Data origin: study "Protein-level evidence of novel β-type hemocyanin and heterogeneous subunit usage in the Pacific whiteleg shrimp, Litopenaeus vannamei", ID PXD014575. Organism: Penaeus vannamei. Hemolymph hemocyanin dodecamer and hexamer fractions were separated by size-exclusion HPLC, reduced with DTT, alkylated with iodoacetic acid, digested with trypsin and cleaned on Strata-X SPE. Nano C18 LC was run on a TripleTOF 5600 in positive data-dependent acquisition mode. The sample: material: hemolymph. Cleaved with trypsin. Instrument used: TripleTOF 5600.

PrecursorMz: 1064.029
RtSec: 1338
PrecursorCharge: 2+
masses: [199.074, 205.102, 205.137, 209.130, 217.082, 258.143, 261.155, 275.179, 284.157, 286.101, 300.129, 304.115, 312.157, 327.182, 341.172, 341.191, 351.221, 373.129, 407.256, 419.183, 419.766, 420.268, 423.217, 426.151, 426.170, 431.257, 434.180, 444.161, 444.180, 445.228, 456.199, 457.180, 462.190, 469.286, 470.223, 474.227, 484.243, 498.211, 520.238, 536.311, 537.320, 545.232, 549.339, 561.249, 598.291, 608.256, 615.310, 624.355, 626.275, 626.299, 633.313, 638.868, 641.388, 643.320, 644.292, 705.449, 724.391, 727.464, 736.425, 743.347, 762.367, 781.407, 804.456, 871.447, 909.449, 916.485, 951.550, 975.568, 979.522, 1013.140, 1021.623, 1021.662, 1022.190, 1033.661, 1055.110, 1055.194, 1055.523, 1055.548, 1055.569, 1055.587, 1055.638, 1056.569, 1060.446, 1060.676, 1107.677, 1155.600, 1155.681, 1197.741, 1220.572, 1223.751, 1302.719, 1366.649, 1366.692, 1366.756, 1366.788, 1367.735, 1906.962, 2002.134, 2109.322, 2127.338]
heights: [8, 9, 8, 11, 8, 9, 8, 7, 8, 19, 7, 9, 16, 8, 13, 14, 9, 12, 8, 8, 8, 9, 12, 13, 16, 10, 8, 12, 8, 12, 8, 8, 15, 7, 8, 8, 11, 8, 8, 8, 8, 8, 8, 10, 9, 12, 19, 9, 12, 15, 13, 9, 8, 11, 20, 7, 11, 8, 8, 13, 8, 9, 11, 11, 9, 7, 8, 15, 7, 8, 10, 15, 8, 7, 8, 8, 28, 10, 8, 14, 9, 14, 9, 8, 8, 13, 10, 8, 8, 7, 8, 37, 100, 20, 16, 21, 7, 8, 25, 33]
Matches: {"SSESAVTVPDVPSFSTLFEK": 0.90}
Molecular formula: C95H147N21O34
Bond coverage: 8 of 19
Protein match: Hemocyanin (A0A088MK65)
Protein positions: 540-559
Stretches of unproven order: S1-E3, S4-A5, T7-V8, P9-V11, P12-S13, S15-T16, L17-K20
Fragment annotation:
- 536.311: y4
- 724.391: y6
- 871.447: y7
- 1055.548: y9
- 1366.692: y12
- 304.115: b3
- 462.190: b5
- 561.249: b6
- 258.143: y2-H2O
- 286.101: b3-H2O
- 444.180: b5-H2O
- 644.292: b7-H2O
- 1055.523: precursor-NH3²⁺
- 312.157: internal VPD